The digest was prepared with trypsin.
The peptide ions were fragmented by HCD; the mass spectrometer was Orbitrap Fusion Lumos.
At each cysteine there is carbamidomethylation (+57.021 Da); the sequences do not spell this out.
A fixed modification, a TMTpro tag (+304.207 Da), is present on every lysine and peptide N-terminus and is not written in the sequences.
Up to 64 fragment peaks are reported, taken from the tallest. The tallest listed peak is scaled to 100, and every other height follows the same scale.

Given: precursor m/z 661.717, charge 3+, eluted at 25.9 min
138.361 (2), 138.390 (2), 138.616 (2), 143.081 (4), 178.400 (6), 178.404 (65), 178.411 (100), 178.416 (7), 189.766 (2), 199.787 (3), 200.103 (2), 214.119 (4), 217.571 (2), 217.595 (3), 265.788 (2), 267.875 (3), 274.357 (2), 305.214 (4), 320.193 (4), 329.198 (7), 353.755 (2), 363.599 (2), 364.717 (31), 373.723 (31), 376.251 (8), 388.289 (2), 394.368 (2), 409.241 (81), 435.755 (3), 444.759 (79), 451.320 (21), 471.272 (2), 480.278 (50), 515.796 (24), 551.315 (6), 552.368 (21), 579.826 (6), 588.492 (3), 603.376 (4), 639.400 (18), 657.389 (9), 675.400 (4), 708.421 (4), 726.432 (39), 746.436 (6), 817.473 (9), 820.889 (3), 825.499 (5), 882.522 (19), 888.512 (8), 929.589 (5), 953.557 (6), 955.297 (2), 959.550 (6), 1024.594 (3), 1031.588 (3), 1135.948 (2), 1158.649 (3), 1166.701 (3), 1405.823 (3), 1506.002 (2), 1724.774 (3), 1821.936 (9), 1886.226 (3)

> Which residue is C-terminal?
The residue is lysine (K).

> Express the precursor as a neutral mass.
Computed: 1982.129 Da. Method: (m/z − 1.00728) × 3.

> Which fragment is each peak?
internal-AAG at 200.103, internal-AAA at 214.119, tag ion at 305.214, b1 at 376.251, y1 at 451.320, y2 at 552.368, y3 at 639.400, b4-H2O at 657.389, b4 at 675.400, y4-H2O at 708.421, y4 at 726.432, b5 at 746.436, b6 at 817.473, y5 at 825.499, y6 at 882.522, b7 at 888.512, y7 at 953.557, b8 at 959.550, y8 at 1024.594, b11 at 1158.649

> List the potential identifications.
APTTAAAAAAGVSSTK
Probability correct: 0.99

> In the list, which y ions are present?
y1, y2, y3, y4, y5, y6, y7 and y8.